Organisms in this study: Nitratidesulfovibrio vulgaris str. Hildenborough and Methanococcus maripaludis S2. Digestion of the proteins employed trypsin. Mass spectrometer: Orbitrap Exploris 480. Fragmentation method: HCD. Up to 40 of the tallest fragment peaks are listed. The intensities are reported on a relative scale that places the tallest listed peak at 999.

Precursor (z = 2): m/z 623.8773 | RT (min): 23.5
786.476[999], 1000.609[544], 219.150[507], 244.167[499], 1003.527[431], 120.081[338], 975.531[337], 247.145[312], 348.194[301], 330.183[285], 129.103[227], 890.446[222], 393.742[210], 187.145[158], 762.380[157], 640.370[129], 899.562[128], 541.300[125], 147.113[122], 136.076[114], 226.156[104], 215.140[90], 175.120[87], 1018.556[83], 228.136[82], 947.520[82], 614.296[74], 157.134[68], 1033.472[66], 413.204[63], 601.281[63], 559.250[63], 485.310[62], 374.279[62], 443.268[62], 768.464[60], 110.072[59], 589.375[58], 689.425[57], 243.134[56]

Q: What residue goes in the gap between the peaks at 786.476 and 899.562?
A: Observed 113.086, residue mass 113.084, matched to leucine or isoleucine (L/I).

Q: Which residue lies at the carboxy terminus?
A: Lysine, K.

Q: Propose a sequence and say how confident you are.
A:
- FVTLPTVDKVK, high, 99%

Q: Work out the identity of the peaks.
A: immonium F = 120.081; y1-H2O = 129.103; y1 = 147.113; int. TL-CO = 187.145; int. TL = 215.140; a2 = 219.150; b2 = 247.145; b3-H2O = 330.183; b3 = 348.194; y3 = 374.279; y7++ = 393.742; int. PTVD = 413.204; b4-H2O = 443.268; int. PTVDK = 541.300; int. PTVDKV = 640.370; y6 = 689.425; y7-H2O = 768.464; y7 = 786.476; y8 = 899.562; y9 = 1000.609
Probably mixed in: TRELFDAGLPK (2+), giving y2 = 244.167; y5 = 485.310; b6 = 762.380; b8 = 890.446; b9 = 1003.527